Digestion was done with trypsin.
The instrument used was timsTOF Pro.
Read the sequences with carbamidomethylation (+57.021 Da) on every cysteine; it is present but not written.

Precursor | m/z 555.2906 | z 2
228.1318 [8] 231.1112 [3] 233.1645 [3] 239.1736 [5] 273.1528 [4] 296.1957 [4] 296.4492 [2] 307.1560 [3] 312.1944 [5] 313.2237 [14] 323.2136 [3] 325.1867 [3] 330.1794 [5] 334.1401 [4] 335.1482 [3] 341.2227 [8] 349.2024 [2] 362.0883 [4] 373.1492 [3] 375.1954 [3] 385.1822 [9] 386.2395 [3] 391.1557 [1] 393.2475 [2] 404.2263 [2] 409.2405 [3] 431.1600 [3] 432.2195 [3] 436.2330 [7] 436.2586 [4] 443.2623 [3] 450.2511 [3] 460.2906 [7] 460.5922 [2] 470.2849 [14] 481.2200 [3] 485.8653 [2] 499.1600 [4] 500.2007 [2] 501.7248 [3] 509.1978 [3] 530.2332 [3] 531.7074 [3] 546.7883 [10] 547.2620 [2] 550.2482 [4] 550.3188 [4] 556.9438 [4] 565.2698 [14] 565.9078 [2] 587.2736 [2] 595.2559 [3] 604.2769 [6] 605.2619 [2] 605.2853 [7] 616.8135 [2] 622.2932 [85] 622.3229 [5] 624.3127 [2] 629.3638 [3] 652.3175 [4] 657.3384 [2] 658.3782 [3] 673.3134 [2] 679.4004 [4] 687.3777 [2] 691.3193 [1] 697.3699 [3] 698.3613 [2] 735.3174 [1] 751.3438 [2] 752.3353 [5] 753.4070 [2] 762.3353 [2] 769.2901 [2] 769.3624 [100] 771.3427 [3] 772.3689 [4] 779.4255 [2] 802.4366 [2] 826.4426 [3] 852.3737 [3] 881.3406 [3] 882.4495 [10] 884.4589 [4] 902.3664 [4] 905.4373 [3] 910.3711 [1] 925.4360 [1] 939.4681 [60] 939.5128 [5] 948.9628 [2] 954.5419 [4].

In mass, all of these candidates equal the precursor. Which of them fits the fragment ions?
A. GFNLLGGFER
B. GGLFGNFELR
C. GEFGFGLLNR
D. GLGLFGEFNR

D, namely GLGLFGEFNR. Count the b and y ions that match: 2 for A, 4 for B, 3 for C and 9 for D.

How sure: near certain
Fragment annotation:
- 436.2330: y3
- 565.2698: y4
- 622.2932: y5
- 769.3624: y6
- 385.1822: y6++
- 882.4495: y7
- 939.4681: y8
- 228.1318: b3
- 341.2227: b4
- 547.2620: y4-H2O
- 604.2769: y5-H2O
- 605.2619: y5-NH3
- 751.3438: y6-H2O
- 752.3353: y6-NH3
- 323.2136: b4-H2O
- 470.2849: b5-H2O
- 313.2237: a4
- 334.1401: internal FGE